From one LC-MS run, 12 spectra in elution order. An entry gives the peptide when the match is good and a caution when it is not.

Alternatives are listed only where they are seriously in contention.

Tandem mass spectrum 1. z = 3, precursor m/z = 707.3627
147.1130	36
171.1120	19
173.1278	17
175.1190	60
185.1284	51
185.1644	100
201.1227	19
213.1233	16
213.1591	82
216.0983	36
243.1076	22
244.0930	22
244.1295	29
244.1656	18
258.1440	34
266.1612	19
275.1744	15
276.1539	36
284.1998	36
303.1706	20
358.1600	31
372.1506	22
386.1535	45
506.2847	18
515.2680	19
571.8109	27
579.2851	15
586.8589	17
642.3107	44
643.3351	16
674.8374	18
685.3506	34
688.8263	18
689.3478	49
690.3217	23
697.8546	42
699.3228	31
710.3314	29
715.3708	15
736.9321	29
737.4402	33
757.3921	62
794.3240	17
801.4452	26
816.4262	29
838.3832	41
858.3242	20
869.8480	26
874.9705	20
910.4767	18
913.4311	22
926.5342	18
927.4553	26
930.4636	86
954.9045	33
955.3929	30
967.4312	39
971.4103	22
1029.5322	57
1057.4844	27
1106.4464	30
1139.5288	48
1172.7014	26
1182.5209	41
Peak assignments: {"147.1130": "y1+ +K", "1172.7014": "y11+", "586.8589": "y11++", "736.9321": "y14++ +N[Deamidated]GK", "801.4452": "y15++ +E", "874.9705": "y16++ +M[Oxidation]", "910.4767": "y17++ +A", "372.1506": "b5+", "266.1612": "y2-H2O+", "737.4402": "y14++ isotope"}
ID: GAGDAM[Oxidation]EN[Deamidated]GKPGPVQVVLVHK (confidence 0.70); else none of these (confidence 0.30)
Observed mass: 2119.066 Da

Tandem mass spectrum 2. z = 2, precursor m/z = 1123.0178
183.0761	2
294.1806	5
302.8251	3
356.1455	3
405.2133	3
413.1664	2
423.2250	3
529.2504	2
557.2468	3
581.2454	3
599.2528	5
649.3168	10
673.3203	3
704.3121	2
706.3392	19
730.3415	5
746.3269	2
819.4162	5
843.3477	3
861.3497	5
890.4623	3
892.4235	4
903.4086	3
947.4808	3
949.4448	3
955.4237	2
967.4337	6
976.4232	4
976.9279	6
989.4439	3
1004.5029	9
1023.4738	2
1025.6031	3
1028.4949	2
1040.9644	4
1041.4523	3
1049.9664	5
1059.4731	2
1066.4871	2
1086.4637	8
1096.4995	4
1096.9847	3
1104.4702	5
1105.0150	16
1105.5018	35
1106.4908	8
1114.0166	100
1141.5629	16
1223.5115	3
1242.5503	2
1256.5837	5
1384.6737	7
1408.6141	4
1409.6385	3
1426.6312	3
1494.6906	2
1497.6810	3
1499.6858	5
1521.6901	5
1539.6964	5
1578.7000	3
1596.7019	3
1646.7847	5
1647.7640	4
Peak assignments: {"294.1806": "y2+ +FK", "423.2250": "y3+ +E", "649.3168": "y5+ +PE", "706.3392": "y6+ +G", "819.4162": "y7+ +L", "890.4623": "y8+ +A", "947.4808": "y9+ +G", "1004.5029": "y10+ +G", "1141.5629": "y11+ +H", "1256.5837": "y12+ +D", "1384.6737": "y13+ +K", "1499.6858": "y14+ +D", "1646.7847": "y15+ +F", "892.4235": "y16++ +H", "949.4448": "y17++ +N", "1066.4871": "y19++ +SF", "599.2528": "b5+", "746.3269": "b6+ +F", "861.3497": "b7+ +D", "989.4439": "b8+ +K", "1104.4702": "b9+ +D", "1426.6312": "b13+", "1539.6964": "b14+ +L", "1596.7019": "b15+ +G", "976.4232": "b18++ +PEE", "1049.9664": "b19++ +F", "405.2133": "y3-H2O+", "183.0761": "b2-H2O+", "581.2454": "b5-H2O+", "843.3477": "b7-H2O+", "1086.4637": "b9-H2O+", "1223.5115": "b10-H2O+", "1408.6141": "b13-H2O+", "1521.6901": "b14-H2O+", "1578.7000": "b15-H2O+", "903.4086": "b17-NH3++", "967.4337": "b18-H2O++", "1040.9644": "b19-H2O++", "1041.4523": "b19-NH3++", "1114.0166": "precursor-H2O++", "356.1455": "internal PEE", "413.1664": "internal GPEE", "976.9279": "b18++ isotope"}
ID: [Acetyl]-ASFNHFDKDHGGALGPEEFK (confidence 0.85); else none of these (confidence 0.15)
Calculated monoisotopic mass: 2244.0236 Da | Bonds covered: 17 of 19 | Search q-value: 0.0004 | From protein: Alpha-actinin-4 (Actn4, P57780) | Location: 773-792 | Observed mass: 2244.021 Da

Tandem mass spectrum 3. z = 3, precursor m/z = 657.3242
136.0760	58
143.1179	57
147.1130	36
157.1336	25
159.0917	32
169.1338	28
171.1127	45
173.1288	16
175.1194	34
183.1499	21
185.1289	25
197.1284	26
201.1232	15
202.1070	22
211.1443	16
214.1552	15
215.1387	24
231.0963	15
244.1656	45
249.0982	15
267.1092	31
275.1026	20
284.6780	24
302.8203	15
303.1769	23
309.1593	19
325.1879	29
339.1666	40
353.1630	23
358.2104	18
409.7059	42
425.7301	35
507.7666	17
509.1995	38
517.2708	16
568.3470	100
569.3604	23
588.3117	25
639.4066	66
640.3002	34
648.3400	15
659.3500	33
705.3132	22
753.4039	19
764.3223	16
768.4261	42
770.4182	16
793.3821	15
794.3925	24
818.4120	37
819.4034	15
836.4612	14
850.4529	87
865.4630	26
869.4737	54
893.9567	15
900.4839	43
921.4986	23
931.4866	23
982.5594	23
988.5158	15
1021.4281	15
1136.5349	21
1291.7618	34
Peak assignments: {"175.1194": "y1+ +R", "753.4039": "y6+", "850.4529": "y7+ +P", "425.7301": "y7++", "921.4986": "y8+ +A", "197.1284": "b2+ +VP", "169.1338": "a2+", "136.0760": "imm. Y", "159.0917": "imm. W"}
ID: VPPDQYYWAPLAQHER (confidence 0.75); else none of these (confidence 0.25)
Observed mass: 1968.951 Da

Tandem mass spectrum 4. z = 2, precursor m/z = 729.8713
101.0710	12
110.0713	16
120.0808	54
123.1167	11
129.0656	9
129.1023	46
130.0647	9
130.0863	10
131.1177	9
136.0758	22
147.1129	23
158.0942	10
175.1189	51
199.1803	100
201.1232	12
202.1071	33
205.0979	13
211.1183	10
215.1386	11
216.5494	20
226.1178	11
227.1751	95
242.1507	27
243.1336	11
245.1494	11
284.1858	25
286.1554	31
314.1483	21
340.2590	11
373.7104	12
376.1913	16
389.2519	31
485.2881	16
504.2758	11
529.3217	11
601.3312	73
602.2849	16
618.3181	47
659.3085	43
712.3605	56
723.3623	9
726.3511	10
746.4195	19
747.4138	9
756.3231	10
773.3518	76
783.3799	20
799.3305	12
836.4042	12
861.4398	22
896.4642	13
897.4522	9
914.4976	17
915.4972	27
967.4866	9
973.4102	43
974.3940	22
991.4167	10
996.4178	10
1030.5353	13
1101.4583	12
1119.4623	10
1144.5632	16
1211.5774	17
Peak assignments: {"175.1189": "y1+ +R", "376.1913": "y3+ +SN", "602.2849": "y5+ +PE", "659.3085": "y6+ +G", "773.3518": "y7+ +N", "991.4167": "y8+ +W[Dioxidation]", "1119.4623": "y9+ +Q", "227.1751": "b2+ +LI", "340.2590": "b3+ +I", "158.0942": "y1-NH3+", "756.3231": "y7-NH3+", "973.4102": "y8-H2O+", "974.3940": "y8-NH3+", "1101.4583": "y9-H2O+", "199.1803": "a2+", "101.0710": "imm. Q"}
ID: LIIQW[Dioxidation]NGPESNR (confidence 0.90)
Calculated monoisotopic mass: 1457.7263 Da | Bonds covered: 8 of 11 | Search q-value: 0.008 | From protein: Villin-1 (Vil1, Q62468) | Location: 173-184 | Observed mass: 1457.728 Da

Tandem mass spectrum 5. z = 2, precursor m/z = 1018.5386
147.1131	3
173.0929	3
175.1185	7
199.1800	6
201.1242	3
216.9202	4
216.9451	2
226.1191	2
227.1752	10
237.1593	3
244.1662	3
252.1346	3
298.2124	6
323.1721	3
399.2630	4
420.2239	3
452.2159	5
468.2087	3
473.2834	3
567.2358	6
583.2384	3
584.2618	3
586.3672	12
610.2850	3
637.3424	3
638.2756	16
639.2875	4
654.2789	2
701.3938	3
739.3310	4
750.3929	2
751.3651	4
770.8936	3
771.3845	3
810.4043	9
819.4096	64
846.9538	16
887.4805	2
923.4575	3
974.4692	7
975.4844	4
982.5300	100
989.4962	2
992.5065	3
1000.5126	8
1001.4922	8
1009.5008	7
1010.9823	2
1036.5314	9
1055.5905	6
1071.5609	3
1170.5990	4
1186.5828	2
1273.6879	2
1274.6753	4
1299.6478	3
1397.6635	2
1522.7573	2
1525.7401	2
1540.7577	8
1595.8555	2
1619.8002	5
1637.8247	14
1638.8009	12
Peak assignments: nothing assigned
ID: not identified
Observed mass: 2035.063 Da

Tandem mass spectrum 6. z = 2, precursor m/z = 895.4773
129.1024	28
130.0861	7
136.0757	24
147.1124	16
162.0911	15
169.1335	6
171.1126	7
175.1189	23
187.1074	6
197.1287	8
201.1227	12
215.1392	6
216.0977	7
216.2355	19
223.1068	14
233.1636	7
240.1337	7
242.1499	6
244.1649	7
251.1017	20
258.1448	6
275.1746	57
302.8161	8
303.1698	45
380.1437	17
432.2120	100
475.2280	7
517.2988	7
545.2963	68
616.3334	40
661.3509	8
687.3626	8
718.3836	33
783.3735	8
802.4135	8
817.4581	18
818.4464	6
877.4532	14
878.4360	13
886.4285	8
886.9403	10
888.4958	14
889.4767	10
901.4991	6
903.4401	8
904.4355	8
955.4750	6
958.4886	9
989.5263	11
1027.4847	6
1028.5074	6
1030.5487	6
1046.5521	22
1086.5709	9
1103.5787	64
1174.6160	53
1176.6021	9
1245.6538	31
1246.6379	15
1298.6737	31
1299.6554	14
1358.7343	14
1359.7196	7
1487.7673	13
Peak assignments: {"175.1189": "y1+ +R", "718.3836": "y7+", "817.4581": "y8+ +V", "888.4958": "y9+ +A", "1046.5521": "y11+ +GT", "1103.5787": "y12+ +G", "1174.6160": "y13+ +A", "1245.6538": "y14+ +A", "1358.7343": "y15+ +L", "1487.7673": "y16+ +E", "303.1698": "b2+ +[Delta:H(2)C(2)]-IY", "432.2120": "b3+ +E", "545.2963": "b4+ +L", "616.3334": "b5+ +A", "275.1746": "a2+", "517.2988": "a4+", "171.1126": "internal AV", "216.0977": "internal NT", "240.1337": "internal VGT-H2O", "258.1448": "internal VGT", "136.0757": "imm. Y"}
ID: [Delta:H(2)C(2)]-IYELAAGGTAVGTGLNTR (confidence 0.90)
Calculated monoisotopic mass: 1788.9370 Da | Bonds covered: 10 of 17 | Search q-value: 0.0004 | From protein: Fumarate hydratase, mitochondrial (Fh, P97807) | Location: 266-283 | Observed mass: 1788.940 Da

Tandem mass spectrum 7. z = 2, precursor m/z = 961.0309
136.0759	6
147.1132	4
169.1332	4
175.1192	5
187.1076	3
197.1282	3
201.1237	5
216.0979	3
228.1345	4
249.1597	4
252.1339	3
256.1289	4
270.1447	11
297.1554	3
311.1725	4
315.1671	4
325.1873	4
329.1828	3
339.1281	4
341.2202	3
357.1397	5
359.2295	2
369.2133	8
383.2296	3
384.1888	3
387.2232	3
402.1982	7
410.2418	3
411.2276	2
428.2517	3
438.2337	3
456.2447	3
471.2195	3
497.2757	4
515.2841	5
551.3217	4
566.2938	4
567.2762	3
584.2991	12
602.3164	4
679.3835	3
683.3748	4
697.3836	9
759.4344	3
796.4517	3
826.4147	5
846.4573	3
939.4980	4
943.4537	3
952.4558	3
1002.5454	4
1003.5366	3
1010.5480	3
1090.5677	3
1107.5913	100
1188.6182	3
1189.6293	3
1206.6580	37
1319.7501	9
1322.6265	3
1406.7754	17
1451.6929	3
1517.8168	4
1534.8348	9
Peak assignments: {"175.1192": "y1+ +R", "584.2991": "y5+", "697.3836": "y6+ +I", "826.4147": "y7+ +E", "939.4980": "y8+ +L", "1010.5480": "y9+ +A", "1107.5913": "y10+ +P", "1206.6580": "y11+ +V", "1319.7501": "y12+ +I", "1406.7754": "y13+ +S", "1534.8348": "y14+ +Q", "201.1237": "b2+ +IS", "387.2232": "b4+ +SV", "515.2841": "b5+ +Q", "602.3164": "b6+ +S", "1090.5677": "y10-NH3+", "1189.6293": "y11-NH3+", "1517.8168": "y14-NH3+", "270.1447": "b3-H2O+", "369.2133": "b4-H2O+", "497.2757": "b5-H2O+", "796.4517": "b8-H2O+", "359.2295": "a4+", "169.1332": "internal VP-CO", "187.1076": "internal SV", "197.1282": "internal VP", "216.0979": "internal QS", "228.1345": "internal VQ", "297.1554": "internal SVQ-H2O", "311.1725": "internal QSI-H2O", "315.1671": "internal SVQ", "329.1828": "internal QSI", "402.1982": "internal SSVQ", "411.2276": "internal PALE", "428.2517": "internal VQSI"}
ID: ISSVQSIVPALEIANAH[Oxidation]R (confidence 0.70); else none of these (confidence 0.30)
Observed mass: 1920.047 Da

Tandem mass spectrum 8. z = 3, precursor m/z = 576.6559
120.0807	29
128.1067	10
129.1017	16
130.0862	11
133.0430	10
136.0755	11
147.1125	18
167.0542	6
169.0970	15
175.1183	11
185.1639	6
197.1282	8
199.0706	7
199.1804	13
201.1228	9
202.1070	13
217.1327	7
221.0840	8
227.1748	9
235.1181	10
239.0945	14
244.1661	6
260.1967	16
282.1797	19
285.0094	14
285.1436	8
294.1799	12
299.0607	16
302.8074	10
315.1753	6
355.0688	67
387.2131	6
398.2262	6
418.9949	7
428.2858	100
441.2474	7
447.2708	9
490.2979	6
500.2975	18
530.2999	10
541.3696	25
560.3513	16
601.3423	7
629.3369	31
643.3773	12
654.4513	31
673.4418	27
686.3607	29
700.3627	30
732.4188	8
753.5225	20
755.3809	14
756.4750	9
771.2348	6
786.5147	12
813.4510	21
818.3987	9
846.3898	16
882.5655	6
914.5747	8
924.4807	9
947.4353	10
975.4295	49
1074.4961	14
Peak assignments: {"147.1125": "y1+ +K", "260.1967": "y2+ +L", "428.2858": "y4+ +PA", "541.3696": "y5+ +I", "654.4513": "y6+ +L", "753.5225": "y7+ +V", "882.5655": "y8+ +E", "387.2131": "b3+ +[Delta:H(2)C(2)]-RFG", "500.2975": "b4+ +L", "629.3369": "b5+ +E", "315.1753": "b5++", "686.3607": "b6+ +G", "846.3898": "b7+ +C[Carbamidomethyl]", "975.4295": "b8+ +E", "1074.4961": "b9+ +V", "129.1017": "y1-H2O+", "130.0862": "y1-NH3+", "601.3423": "a5+", "818.3987": "a7+", "947.4353": "a8+", "169.0970": "internal PA", "199.1804": "internal LI-CO", "227.1748": "internal LI", "282.1797": "internal IPA", "120.0807": "imm. F", "133.0430": "imm. C(cam)"}
ID: [Delta:H(2)C(2)]-RFGLEGC[Carbamidomethyl]EVLIPALK (confidence 0.80); else none of these (confidence 0.20)
Observed mass: 1726.946 Da

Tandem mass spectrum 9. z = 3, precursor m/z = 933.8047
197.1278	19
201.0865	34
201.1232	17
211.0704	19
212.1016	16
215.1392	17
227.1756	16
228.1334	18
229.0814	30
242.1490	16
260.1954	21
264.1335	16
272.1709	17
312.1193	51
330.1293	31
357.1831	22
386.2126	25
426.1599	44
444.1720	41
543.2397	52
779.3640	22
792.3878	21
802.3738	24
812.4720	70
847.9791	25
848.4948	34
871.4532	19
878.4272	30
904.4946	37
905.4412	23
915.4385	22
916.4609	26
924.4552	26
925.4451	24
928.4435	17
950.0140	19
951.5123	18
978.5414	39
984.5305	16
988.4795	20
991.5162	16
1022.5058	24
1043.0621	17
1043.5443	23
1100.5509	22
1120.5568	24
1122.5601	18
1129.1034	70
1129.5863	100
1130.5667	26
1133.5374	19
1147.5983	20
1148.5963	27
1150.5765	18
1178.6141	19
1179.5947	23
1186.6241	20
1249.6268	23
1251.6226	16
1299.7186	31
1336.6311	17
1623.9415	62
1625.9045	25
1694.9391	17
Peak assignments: {"260.1954": "y2+ +LK", "1623.9415": "y14+", "812.4720": "y14++", "1694.9391": "y15+ +A", "847.9791": "y15++", "950.0140": "y17++ +GF", "978.5414": "y18++ +G", "1043.0621": "y19++ +E", "1129.1034": "y21++ +GD", "1178.6141": "y22++ +V", "229.0814": "b2+ +[Acetyl]-DA", "330.1293": "b3+ +T", "444.1720": "b4+ +N", "543.2397": "b5+ +V", "1120.5568": "y21-NH3++", "211.0704": "b2-H2O+", "312.1193": "b3-H2O+", "426.1599": "b4-H2O+", "201.0865": "a2+"}
ID: [Acetyl]-DATNVGDEGGFAPNILENKEALELLK (confidence 0.40); else none of these (confidence 0.60)
Observed mass: 2798.392 Da

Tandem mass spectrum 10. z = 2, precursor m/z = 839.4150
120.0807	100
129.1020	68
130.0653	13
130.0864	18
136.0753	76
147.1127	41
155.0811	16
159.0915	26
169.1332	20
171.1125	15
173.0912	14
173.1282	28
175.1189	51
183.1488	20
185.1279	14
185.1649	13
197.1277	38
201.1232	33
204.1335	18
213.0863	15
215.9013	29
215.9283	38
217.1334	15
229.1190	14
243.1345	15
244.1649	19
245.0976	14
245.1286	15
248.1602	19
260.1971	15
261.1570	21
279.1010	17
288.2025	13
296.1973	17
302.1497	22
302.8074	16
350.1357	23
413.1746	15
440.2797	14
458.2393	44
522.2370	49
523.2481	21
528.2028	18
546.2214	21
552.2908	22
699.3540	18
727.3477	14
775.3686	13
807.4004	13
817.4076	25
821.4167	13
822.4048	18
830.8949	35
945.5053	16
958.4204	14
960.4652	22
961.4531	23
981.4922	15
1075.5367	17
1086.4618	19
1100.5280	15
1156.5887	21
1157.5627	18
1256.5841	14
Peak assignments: {"147.1127": "y1+ +K", "522.2370": "y4+ +PM[Oxidation]M", "245.1286": "b2+ +[Delta:H(2)C(2)]-FA", "302.1497": "b3+ +G", "552.2908": "b5+ +LH", "699.3540": "b6+ +F", "960.4652": "b8+ +FN", "1156.5887": "b10+ +PV", "129.1020": "y1-H2O+", "130.0864": "y1-NH3+", "458.2393": "y4-CH4SO+", "217.1334": "a2+", "830.8949": "precursor-NH3++", "120.0807": "imm. F"}
ID: [Delta:H(2)C(2)]-FAGLHFFNPVPM[Oxidation]MK (confidence 0.40); else [Delta:H(2)C(2)]-FAGLHFFNPVPMM[Oxidation]K (confidence 0.40); else none of these (confidence 0.20)
Observed mass: 1676.815 Da

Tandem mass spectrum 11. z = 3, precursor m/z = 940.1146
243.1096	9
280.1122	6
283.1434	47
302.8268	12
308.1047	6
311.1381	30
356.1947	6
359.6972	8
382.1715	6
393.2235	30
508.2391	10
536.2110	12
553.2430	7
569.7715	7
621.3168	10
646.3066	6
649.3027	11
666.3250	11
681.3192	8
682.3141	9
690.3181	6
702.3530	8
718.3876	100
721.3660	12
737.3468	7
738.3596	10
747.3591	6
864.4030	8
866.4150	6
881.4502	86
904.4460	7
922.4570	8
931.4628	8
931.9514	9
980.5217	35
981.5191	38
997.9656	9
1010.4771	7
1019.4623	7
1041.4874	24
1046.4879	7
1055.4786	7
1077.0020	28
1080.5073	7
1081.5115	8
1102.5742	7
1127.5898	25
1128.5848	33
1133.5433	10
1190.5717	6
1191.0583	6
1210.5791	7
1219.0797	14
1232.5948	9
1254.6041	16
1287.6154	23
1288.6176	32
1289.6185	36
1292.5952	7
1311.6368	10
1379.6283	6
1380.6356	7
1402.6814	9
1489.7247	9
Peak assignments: nothing assigned
ID: no peptide assigned
Observed mass: 2817.322 Da

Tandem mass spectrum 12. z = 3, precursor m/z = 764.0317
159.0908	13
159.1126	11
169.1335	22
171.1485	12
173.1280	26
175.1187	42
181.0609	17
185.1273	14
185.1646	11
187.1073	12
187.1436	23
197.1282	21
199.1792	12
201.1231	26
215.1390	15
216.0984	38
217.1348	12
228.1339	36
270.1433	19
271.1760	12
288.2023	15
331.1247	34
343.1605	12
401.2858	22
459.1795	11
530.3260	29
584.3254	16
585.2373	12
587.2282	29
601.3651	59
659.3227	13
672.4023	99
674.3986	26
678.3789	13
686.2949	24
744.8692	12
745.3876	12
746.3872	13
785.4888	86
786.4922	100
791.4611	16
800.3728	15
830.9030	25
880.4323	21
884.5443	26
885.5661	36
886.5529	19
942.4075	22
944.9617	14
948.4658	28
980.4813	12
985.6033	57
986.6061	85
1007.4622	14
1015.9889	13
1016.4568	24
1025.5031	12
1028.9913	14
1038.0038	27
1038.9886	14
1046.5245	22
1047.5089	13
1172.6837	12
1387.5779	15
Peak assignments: {"678.3789": "y6+", "791.4611": "y7+ +L", "830.9030": "y16++", "880.4323": "y17++ +V", "944.9617": "y18++ +E", "980.4813": "y19++ +A", "1038.0038": "y20++ +D", "216.0984": "b2+ +SQ", "331.1247": "b3+ +D", "886.5529": "y8-H2O+", "1028.9913": "y20-H2O++"}
ID: SQDAEVGDGTTSVTLLAAEFLK with a calcium ion in place of two protons (+37.947 Da) (unlocalised) (confidence 0.40); else none of these (confidence 0.60)
Observed mass: 2289.073 Da

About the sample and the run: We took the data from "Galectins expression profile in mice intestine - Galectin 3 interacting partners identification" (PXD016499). The sample material stems from Mus musculus. The digest was prepared with trypsin. Tandem mass spectra were obtained by HCD.